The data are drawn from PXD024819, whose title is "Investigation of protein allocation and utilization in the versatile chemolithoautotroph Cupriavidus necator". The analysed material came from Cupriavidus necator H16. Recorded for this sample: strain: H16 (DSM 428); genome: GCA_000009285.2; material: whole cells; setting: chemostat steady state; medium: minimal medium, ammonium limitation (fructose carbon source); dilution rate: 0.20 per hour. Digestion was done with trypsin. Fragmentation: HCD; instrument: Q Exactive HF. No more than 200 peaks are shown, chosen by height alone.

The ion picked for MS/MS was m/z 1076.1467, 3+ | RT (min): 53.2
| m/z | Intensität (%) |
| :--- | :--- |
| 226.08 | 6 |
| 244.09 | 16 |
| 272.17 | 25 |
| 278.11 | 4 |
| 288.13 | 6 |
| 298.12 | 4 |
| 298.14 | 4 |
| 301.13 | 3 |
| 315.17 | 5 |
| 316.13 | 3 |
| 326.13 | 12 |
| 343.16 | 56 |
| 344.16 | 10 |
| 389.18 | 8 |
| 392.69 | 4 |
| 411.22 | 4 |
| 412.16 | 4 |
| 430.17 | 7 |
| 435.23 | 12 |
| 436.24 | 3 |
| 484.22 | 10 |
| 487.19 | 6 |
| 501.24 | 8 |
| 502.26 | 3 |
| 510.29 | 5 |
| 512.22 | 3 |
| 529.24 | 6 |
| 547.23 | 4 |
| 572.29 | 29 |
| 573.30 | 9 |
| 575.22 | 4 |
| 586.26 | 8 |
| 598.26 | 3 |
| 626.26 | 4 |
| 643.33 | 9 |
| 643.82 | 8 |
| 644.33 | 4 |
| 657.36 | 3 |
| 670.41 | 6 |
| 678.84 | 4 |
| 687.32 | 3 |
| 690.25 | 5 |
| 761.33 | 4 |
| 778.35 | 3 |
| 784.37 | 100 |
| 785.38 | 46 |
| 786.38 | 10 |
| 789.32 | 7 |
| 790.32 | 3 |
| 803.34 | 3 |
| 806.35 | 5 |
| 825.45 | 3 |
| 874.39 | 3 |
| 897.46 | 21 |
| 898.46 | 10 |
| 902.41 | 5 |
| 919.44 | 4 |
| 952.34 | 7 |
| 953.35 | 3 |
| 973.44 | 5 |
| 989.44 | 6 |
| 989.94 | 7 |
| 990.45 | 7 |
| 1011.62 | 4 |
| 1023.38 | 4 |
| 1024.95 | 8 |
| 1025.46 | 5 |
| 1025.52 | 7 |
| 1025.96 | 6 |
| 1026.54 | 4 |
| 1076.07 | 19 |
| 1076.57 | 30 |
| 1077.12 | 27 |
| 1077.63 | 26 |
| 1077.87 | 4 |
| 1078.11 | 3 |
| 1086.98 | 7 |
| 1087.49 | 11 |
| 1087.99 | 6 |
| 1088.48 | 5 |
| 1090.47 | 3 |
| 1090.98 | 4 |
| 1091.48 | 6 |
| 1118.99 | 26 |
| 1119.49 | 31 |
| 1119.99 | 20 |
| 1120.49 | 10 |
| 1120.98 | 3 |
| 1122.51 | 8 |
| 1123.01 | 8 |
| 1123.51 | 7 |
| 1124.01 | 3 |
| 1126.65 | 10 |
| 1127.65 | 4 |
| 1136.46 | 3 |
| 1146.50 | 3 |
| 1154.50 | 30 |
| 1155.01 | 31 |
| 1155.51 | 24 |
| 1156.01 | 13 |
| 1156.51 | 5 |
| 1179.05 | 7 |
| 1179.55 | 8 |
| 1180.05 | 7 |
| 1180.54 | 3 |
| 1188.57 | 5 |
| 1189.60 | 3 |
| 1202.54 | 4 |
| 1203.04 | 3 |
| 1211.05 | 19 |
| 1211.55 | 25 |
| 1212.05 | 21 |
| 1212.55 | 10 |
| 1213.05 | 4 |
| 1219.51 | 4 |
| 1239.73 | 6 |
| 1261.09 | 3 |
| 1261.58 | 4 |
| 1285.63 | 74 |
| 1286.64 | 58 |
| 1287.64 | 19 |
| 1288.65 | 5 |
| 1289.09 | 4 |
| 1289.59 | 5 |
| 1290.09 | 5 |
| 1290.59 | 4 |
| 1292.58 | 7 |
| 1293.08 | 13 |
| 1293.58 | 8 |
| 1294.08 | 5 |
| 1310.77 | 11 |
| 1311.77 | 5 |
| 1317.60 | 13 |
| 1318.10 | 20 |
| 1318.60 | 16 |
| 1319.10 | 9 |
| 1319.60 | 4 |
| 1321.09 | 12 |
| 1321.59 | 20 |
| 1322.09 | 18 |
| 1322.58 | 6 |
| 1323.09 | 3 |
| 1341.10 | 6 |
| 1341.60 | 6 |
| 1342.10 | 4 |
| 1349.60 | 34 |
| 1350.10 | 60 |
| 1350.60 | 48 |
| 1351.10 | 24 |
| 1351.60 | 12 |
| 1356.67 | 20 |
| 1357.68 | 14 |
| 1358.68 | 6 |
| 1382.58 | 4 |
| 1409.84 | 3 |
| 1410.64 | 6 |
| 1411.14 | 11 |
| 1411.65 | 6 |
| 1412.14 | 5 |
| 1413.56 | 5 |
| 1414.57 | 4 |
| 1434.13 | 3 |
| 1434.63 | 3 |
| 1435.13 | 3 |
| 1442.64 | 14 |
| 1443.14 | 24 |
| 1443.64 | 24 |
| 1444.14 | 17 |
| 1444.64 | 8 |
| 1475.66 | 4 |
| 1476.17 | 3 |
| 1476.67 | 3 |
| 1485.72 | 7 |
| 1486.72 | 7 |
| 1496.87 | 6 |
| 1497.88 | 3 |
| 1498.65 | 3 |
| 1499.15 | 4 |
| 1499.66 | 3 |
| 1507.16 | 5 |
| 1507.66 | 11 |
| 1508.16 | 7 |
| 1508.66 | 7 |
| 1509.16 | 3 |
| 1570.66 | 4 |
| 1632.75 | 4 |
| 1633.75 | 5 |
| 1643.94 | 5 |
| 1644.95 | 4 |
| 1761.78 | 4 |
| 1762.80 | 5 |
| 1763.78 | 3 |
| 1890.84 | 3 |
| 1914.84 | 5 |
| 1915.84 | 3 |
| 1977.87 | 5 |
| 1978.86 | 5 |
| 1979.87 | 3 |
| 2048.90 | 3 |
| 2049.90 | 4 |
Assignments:
y2	272.17
y3	435.23
y4	572.29
y5	687.32
y6	784.37
y6^2	392.69
y7	897.46
y8	1025.52
y9	1188.57
y10	1285.63
y10^2	643.33
y11	1356.67
y11^2	678.84
y12	1485.72
y13	1632.75
y14	1761.78
y15	1890.84
y16	1977.87
y16^2	989.44
y17	2048.90
y17^2	1024.95
y18^2	1090.47
y19^2	1118.99
y20^2	1154.50
y21^2	1211.05
y22^2	1292.58
y23^2	1321.09
y24^2	1349.60
y25^2	1442.64
y26^2	1507.16
b3	343.16
b4	529.24
b5	586.26
b7	806.35
b8	919.44
y19-CH4SO^2	1086.98
y20-CH4SO^2	1122.51
y21-CH4SO^2	1179.05
y21-NH3^2	1202.54
y23-CH4SO^2	1289.09
y24-CH4SO^2	1317.60
y24-NH3^2	1341.10
y25-CH4SO^2	1410.64
y25-NH3^2	1434.13
y26-NH3^2	1498.65
b3-NH3	326.13
b4-NH3	512.22
b6-NH3	626.26
b7-NH3	789.32
b8-NH3	902.41
b9-NH3	973.44
a3	315.17
a4	501.24
a7	778.35
int. NE-H2O	226.08
int. NE	244.09
int. GGY	278.11
int. EW-CO	288.13
int. EW-H2O	298.12
int. EAP	298.14
int. HY	301.13
int. EW	316.13
int. PYQ	389.18
int. NEW-H2O	412.16
int. NEW	430.17
int. NEWG	487.19
int. PYQI	502.26
b3 13C	344.16
y3 13C	436.24
y4 13C	573.30
y10^2 13C	643.82
y10^2 13C2	644.33
y6 13C	785.38
y6 13C2	786.38
b7-NH3 13C	790.32
y7 13C	898.46
y16^2 13C	989.94
y17^2 13C	1025.46
y17^2 13C2	1025.96
y19-CH4SO^2 13C	1087.49
y19-CH4SO^2 13C2	1087.99
y18^2 13C	1090.98
y18^2 13C2	1091.48
y19^2 13C	1119.49
y19^2 13C2	1119.99
y19^2 13C3	1120.49
y20-CH4SO^2 13C	1123.01
y20-CH4SO^2 13C2	1123.51
y20-CH4SO^2 13C3	1124.01
y20^2 13C	1155.01
y20^2 13C2	1155.51
y20^2 13C3	1156.01
y21-CH4SO^2 13C	1179.55
y21-CH4SO^2 13C2	1180.05
y21-CH4SO^2 13C3	1180.54
y21-NH3^2 13C	1203.04
y21^2 13C	1211.55
y21^2 13C2	1212.05
y21^2 13C3	1212.55
y10 13C	1286.64
y10 13C2	1287.64
y10 13C3	1288.65
y23-CH4SO^2 13C	1289.59
y23-CH4SO^2 13C2	1290.09
y23-CH4SO^2 13C3	1290.59
y22^2 13C	1293.08
y22^2 13C2	1293.58
y22^2 13C3	1294.08
y24-CH4SO^2 13C	1318.10
y24-CH4SO^2 13C2	1318.60
y24-CH4SO^2 13C3	1319.10
y23^2 13C	1321.59
y23^2 13C2	1322.09
y24-NH3^2 13C	1341.60
y24-NH3^2 13C2	1342.10
y24^2 13C	1350.10
y24^2 13C2	1350.60
y24^2 13C3	1351.10
y11 13C	1357.68
y11 13C2	1358.68
y25-CH4SO^2 13C	1411.14
y25-CH4SO^2 13C2	1411.65
y25-CH4SO^2 13C3	1412.14
y25-NH3^2 13C	1434.63
y25-NH3^2 13C2	1435.13
y25^2 13C	1443.14
y25^2 13C2	1443.64
y25^2 13C3	1444.14
y12 13C	1486.72
y26-NH3^2 13C	1499.15
y26-NH3^2 13C2	1499.66
y26^2 13C	1507.66
y26^2 13C2	1508.16
y26^2 13C3	1508.66
y13 13C	1633.75
y16 13C	1978.86
y16 13C2	1979.87
y17 13C	2049.90
Best hit: VNEWGGYLAGMASEEM(ox)EAPYQIPDHYPR
Conf.: very high
PTMs: oxidation on M16; Error: +0.3 ppm; Bond coverage: 25 of 27; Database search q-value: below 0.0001; Observed mass: 3225.418 Da